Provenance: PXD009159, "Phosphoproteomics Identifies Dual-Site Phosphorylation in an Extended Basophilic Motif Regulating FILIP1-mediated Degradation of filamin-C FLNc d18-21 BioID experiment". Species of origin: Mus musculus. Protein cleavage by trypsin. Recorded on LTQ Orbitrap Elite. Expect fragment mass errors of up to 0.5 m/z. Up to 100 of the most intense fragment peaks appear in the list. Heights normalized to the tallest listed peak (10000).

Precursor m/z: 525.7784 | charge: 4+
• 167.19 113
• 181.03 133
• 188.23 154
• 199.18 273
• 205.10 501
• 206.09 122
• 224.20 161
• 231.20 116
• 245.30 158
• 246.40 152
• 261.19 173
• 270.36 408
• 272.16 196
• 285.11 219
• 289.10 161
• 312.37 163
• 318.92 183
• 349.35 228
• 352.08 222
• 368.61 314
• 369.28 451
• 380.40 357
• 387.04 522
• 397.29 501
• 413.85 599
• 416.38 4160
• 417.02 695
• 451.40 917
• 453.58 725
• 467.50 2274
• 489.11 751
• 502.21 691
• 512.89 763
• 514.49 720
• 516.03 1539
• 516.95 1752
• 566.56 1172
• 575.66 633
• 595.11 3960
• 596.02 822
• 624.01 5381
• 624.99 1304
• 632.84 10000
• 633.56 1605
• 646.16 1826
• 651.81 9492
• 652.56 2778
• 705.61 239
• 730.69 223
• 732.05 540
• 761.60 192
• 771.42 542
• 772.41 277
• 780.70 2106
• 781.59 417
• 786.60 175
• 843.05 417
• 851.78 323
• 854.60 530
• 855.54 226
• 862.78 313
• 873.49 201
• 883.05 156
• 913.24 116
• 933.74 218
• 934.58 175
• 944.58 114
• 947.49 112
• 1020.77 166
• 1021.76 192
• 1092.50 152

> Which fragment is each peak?
624.01: y11++, 416.38: y11+++, 732.05: y13++ +SE, 780.70: y14++ +P, 595.11: y16+++ +SK[+8.0142], 651.81: y18+++ +GL, 205.10: b2+ +FG, 854.60: b8+, 467.50: y8++ or b9-H2O++, 632.84: b12++ or y17+++, 646.16: y18-NH3+++ or y18-H2O+++, 855.54: b8+ 13C

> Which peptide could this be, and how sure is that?
FGLSK[+8.0142]PSEPSEPTVTK[+8.0142]EDK[+8.0142]
Assignment confidence: 0.99

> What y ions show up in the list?
y11, y13, y14, y16 and y18.

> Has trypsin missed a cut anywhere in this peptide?
No missed cleavages.